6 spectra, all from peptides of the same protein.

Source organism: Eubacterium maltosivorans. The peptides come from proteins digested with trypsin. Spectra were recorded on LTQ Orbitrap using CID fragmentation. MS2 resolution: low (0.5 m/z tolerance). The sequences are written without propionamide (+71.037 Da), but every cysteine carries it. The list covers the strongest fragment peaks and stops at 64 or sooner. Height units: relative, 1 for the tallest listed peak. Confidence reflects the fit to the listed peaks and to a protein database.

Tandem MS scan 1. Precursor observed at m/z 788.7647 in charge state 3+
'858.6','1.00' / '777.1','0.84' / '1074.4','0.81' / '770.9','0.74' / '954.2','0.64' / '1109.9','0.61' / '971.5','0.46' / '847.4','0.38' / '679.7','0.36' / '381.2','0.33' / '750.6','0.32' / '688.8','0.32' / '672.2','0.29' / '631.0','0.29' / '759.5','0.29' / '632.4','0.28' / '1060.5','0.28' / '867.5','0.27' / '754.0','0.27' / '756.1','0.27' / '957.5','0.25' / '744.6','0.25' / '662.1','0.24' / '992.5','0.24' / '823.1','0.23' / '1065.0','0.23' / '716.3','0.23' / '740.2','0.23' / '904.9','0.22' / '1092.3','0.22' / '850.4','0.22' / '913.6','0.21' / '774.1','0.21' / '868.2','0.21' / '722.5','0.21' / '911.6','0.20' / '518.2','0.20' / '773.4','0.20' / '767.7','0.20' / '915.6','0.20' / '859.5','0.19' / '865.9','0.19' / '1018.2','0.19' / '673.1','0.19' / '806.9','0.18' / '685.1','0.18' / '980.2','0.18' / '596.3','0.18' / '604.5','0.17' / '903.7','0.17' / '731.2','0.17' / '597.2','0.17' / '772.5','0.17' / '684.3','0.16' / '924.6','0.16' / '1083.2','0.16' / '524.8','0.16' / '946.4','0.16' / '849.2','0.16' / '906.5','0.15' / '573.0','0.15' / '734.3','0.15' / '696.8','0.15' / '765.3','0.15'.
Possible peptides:
#1 VTEKVDKIYDTTLNIIHYAK	0.99
Matched peaks: 381.2 is y3, 518.2 is y4, 744.6 is y6, 971.5 is y8, 847.4 is y14^2+, 954.2 is y16^2+, 1018.2 is y17^2+, 672.2 is b6, 913.6 is b8, 596.3 is b10^2+, 754.0 is b13^2+, 867.5 is b15^2+, 992.5 is b17^2+, 1074.4 is b18^2+, 1109.9 is b19^2+, 858.6 is y7 or b15-H2O^2+

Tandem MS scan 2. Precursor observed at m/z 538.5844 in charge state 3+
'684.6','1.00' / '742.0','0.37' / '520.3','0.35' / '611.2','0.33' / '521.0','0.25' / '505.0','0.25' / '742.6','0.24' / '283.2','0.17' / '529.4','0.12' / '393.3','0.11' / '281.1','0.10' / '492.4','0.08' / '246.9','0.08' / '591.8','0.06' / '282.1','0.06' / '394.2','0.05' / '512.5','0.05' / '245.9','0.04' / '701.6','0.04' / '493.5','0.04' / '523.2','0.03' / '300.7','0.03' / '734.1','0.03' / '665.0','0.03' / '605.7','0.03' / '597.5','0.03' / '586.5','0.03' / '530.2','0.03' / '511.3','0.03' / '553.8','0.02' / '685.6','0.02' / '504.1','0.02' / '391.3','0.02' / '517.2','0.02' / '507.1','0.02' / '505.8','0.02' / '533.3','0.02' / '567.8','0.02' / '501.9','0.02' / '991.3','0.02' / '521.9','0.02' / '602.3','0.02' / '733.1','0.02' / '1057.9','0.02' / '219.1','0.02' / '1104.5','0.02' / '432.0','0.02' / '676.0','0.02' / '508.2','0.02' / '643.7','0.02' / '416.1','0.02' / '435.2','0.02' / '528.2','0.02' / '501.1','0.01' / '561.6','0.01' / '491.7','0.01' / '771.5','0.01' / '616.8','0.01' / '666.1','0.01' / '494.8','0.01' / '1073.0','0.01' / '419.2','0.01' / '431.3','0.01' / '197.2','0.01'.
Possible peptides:
#1 MDFYGHEELVFAR	0.99
Matched peaks: 393.3 is y3, 492.4 is y4, 605.7 is y5, 529.4 is y9^2+, 684.6 is y11^2+, 742.0 is y12^2+, 505.0 is b8^2+, 520.3 is y9-H2O^2+, 611.2 is y10^2+ or b10^2+, 493.5 is y4 13C

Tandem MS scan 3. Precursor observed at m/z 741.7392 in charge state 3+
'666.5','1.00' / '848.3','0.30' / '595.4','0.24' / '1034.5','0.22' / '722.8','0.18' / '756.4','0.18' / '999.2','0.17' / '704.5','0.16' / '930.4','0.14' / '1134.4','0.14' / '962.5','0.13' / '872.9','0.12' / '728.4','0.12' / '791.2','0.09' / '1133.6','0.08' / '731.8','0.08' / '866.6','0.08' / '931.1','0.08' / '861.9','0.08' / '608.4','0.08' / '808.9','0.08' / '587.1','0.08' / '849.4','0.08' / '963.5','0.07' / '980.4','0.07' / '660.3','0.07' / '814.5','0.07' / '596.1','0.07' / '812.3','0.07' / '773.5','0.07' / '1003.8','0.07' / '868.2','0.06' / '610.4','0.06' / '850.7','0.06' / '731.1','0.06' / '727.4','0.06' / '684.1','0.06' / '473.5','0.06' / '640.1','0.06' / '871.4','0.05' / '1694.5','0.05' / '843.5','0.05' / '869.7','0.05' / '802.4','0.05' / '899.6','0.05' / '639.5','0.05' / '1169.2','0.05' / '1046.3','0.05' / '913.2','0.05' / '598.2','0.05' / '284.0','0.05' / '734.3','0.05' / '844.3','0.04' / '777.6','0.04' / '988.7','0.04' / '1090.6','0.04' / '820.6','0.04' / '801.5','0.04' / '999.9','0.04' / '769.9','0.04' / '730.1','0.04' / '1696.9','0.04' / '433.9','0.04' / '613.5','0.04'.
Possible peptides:
#1 LLHDEGAILKVYDINPDAVK	0.99
Matched peaks: 756.4 is y7, 871.4 is y8, 1034.5 is y9, 1133.6 is y10, 808.9 is y15^2+, 872.9 is y16^2+, 930.4 is y17^2+, 999.2 is y18^2+, 666.5 is y18^3+, 704.5 is y19^3+, 608.4 is b5, 962.5 is b9, 1090.6 is b10, 595.4 is b11^2+, 791.2 is b14^2+, 848.3 is b15^2+, 963.5 is b9 13C

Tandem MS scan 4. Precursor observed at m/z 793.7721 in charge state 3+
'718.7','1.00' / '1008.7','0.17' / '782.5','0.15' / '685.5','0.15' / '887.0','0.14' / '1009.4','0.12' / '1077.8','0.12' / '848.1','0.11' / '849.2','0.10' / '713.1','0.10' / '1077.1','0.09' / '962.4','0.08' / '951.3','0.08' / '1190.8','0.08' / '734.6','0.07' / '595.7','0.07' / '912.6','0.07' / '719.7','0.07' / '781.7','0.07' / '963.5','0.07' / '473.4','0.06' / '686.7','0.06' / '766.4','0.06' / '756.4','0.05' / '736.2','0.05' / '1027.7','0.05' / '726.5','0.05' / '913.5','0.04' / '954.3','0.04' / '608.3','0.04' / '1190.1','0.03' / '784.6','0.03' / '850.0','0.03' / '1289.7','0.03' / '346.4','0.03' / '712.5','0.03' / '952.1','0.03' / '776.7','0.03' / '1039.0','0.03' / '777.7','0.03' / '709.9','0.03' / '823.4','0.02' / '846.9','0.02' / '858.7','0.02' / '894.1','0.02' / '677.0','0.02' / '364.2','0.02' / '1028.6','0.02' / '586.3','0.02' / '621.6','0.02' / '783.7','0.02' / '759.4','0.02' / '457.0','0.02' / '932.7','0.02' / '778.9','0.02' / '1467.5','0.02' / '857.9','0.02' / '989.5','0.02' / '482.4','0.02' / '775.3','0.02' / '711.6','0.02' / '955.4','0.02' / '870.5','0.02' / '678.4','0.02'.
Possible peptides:
#1 LLHDEGAILKVYDINPDAVKR	0.99
Matched peaks: 685.5 is y6, 912.6 is y8, 1027.7 is y9, 1190.8 is y10, 1289.7 is y11, 887.0 is y16^2+, 951.3 is y17^2+, 1008.7 is y18^2+, 1077.1 is y19^2+, 718.7 is y19^3+, 364.2 is b3, 608.3 is b5, 962.4 is b9, 677.0 is b12^2+, 734.6 is b13^2+, 848.1 is b15^2+, 954.3 is b17^2+, 1039.0 is b19^2+, 1009.4 is y9-H2O, 913.5 is y8 13C, 1028.6 is y9 13C

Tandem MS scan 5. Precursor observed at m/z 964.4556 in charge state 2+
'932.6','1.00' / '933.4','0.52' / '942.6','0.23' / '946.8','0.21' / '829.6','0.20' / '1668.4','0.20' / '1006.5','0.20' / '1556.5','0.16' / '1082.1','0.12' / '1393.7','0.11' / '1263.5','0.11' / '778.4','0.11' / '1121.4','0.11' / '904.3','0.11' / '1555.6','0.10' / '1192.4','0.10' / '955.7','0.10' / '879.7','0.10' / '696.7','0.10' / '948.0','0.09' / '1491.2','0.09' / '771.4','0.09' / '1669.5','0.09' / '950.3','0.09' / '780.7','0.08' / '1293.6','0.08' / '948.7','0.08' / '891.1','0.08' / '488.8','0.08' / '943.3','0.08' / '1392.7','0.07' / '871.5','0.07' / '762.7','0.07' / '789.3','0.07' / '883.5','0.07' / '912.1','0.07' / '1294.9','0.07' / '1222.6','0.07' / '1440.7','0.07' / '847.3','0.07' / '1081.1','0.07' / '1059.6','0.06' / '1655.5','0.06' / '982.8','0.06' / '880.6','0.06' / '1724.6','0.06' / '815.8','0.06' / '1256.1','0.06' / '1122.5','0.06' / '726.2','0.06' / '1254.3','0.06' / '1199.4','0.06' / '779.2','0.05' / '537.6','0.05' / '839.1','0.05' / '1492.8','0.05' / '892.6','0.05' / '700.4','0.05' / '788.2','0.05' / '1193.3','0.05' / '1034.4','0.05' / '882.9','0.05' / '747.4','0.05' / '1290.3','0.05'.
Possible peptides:
#1 GITTYEAADHYAM[Oxidation]DIIK	0.99
Matched peaks: 1006.5 is y8, 1121.4 is y9, 1192.4 is y10, 1263.5 is y11, 1392.7 is y12, 696.7 is y12^2+, 879.7 is y15^2+, 1222.6 is b11, 1293.6 is b12, 1440.7 is b13, 1668.4 is b15, 789.3 is b8-H2O, 904.3 is b9-H2O, 778.4 is y13^2+ or b14^2+, 1555.6 is y13 or b14, 1122.5 is y9 13C, 1193.3 is y10 13C, 1669.5 is b15 13C

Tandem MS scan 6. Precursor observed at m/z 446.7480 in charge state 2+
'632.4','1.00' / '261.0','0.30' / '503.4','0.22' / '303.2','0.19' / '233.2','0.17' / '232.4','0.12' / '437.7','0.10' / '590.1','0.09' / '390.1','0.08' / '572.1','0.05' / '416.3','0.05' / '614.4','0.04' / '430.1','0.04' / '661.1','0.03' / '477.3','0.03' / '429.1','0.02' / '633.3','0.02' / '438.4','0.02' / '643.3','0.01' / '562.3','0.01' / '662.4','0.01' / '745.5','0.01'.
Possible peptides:
#1 FIESLAGR	0.99
Matched peaks: 232.4 is y2, 303.2 is y3, 416.3 is y4, 503.4 is y5, 632.4 is y6, 261.0 is b2, 390.1 is b3, 477.3 is b4, 590.1 is b5, 661.1 is b6, 614.4 is y6-H2O, 643.3 is b6-H2O, 233.2 is a2, 437.7 is precursor-H2O^2+

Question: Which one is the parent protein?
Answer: Glu/Leu/Phe/Val dehydrogenase (CPZ25_019405, A0A4P9CF56).

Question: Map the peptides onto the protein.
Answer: MDFYGHEELVFAR (7-19), FIESLAGR (102-109), LLHDEGAILKVYDINPDAVK (188-207), LLHDEGAILKVYDINPDAVKR (188-208), VTEKVDKIYDTTLNIIHYAK (305-324), GITTYEAADHYAMDIIK (327-343).

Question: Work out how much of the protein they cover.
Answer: 79 of 347 residues covered (23%).